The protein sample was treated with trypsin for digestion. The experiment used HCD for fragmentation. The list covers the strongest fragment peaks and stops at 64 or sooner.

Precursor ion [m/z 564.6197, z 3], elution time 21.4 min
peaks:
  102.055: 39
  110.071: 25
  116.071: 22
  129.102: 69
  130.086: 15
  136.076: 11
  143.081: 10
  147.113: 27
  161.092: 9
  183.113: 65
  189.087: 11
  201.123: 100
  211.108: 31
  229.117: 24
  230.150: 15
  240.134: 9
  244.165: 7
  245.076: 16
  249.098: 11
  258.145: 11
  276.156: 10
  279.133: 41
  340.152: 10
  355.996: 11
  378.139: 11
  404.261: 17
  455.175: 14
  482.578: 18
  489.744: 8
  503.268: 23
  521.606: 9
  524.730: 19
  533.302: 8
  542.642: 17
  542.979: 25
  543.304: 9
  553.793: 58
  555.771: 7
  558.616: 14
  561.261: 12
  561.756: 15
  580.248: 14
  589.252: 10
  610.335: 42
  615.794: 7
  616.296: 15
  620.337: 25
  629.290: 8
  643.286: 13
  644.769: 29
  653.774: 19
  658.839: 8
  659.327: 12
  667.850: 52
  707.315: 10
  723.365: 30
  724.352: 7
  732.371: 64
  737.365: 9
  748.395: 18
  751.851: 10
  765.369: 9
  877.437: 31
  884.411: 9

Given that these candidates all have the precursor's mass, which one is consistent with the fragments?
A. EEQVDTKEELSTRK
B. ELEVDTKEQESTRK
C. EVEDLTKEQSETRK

It is C, EVEDLTKEQSETRK. Series b and y, matched ions: 2 for A, 7 for B and 12 for C.

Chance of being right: 0.99
Labelled peaks: 201.123 -> a2; 129.102 -> y1-H2O; 732.371 -> y12^2; 553.793 -> y9^2; 667.850 -> y11^2; 610.335 -> y10^2; 102.055 -> a1; 877.437 -> y7; 211.108 -> b2-H2O; 723.365 -> y12-H2O^2; 147.113 -> y1; 620.337 -> y5; 229.117 -> b2; 503.268 -> y8^2; 748.395 -> y6; 404.261 -> y3; 245.076 -> int ED; 130.086 -> y1-NH3; 230.150 -> int TK; 558.616 -> p-H2O^3; 455.175 -> b4-H2O; 258.145 -> int KE; 340.152 -> b3-H2O; 521.606 -> y13^3; 240.134 -> int KE-H2O; 658.839 -> y11-H2O^2; 533.302 -> y4